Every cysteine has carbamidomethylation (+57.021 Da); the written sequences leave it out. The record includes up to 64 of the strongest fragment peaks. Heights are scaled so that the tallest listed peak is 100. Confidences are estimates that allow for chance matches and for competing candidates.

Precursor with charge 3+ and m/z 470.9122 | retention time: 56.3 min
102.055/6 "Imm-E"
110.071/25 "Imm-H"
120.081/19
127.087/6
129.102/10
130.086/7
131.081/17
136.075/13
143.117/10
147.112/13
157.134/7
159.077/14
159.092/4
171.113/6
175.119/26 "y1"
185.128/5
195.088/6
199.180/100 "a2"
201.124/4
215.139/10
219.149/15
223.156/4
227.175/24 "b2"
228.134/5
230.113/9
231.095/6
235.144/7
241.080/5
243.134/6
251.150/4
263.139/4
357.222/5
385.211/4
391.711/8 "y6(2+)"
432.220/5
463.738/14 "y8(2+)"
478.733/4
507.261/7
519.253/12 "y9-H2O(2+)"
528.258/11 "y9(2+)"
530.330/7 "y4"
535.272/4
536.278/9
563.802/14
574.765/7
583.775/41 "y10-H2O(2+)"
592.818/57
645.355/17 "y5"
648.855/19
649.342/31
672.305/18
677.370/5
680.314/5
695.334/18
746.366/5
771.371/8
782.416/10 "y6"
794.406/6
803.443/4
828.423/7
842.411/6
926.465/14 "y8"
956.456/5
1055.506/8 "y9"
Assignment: IIEEGSHDELLR
Confidence: high, 99%
Close rivals: none
Mods: none
Calculated monoisotopic mass: 1409.7151 Da
Share of listed intensity explained: 41%
Measured neutral mass: 1409.715 Da
Another precursor seems to contribute: SAALLNAVSGTHDR [z=3] - 159.077 is b2, 230.113 is b3, 672.305 is y6, 771.371 is y7, 842.411 is y8, 956.456 is y9

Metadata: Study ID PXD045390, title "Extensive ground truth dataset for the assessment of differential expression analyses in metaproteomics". Protease used: trypsin. Note that the data were acquired on Orbitrap Exploris 480 with HCD fragmentation.